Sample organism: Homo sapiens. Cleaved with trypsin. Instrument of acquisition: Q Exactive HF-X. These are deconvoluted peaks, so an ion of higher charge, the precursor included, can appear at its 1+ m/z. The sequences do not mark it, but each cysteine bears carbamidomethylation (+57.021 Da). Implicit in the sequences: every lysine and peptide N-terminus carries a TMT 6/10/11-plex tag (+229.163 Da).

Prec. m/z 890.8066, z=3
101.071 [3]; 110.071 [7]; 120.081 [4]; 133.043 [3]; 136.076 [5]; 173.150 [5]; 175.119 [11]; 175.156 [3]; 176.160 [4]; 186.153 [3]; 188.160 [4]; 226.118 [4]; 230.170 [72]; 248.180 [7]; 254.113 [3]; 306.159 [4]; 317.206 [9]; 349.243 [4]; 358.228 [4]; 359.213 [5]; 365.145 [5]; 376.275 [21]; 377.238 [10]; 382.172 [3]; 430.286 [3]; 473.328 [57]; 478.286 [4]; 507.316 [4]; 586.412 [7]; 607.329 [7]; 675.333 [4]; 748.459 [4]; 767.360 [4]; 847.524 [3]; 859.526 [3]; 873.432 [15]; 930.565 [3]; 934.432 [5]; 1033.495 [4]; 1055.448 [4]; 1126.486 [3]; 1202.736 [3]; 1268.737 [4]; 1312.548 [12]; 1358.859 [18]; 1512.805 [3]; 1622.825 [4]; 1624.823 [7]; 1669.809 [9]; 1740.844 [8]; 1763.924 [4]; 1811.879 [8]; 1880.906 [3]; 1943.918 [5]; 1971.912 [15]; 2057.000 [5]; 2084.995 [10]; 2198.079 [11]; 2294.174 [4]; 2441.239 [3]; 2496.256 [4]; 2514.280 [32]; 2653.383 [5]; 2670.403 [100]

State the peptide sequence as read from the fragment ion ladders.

The precursor sits at m/z 890.8066 with charge 3+, so the neutral mass is 2669.398 Da.

The y-ion series, read from the C-terminus, with a start of 19.018 (water plus a proton):
y1 376.275: +357.257 = K(+229.16)
y2 473.328: +97.053 = P
y3 586.412: +113.084 = L/I
y5 859.526: +273.114 = perhaps C(+57.02) + L/I, or S + W (order unknown)
y6 930.565: +71.039 = A
y8 1358.859: +428.294 = perhaps A + K(+229.16) (order unknown)
y ion 2294.174: +935.315 = a gap that this step does not resolve
Taking the last y ion from MH+ leaves 376.23 = F with the terminal +229.16

Beginning at a proton (1.007), read the b ions from the N-terminus:
b1 377.238: +376.231 = F with the terminal +229.16
b2 478.286: +101.048 = T
b3 607.329: +129.043 = E
b4 767.360: +160.031 = C(+57.02)
b6 1055.448: +288.088 = perhaps C(+57.02) + Q (order unknown)
b7 1126.486: +71.038 = A
b ion 1312.548: +186.062 = perhaps W, or A + D, or E + G (order unknown)
b ion 1669.809: +357.261 = K(+229.16)
b ion 1740.844: +71.035 = A
b ion 1811.879: +71.035 = A
b ion 1971.912: +160.033 = C(+57.02)
b ion 2084.995: +113.083 = L/I
b ion 2198.079: +113.084 = L/I
From the last b ion to the whole peptide (MH+, less water): 454.32 = perhaps K(+229.16) + P (order unknown)

So far the sequence reads FTEC<gap 288.088>A<gap 186.062>KAACLLPK, with masses in place of the unread parts. Read L as L or I.

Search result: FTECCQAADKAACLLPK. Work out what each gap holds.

C[+57.0215]Q accounts for the 288.088 gap (calc. 288.089).
AD accounts for the 186.062 gap (calc. 186.064).
Peptide mass: 2669.395 Da (calculated).

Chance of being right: 99%
Fragment assignments: Imm-Q (101.071), Imm-F (120.081), Imm-C(cam) (133.043), tag ion (230.170), a1 (349.243), y1 (376.275), b1 (377.238), y2 (473.328), b2 (478.286), y3 (586.412), b3 (607.329), b4 (767.360), y5 (859.526), y6 (930.565), b6 (1055.448), b7 (1126.486), b9 (1312.548), y8 (1358.859), b10 (1669.809), b11 (1740.844), b12 (1811.879), a13 (1943.918), b13 (1971.912), a14 (2057.000), b14 (2084.995), b15 (2198.079), y16 (2294.174), p (2670.403)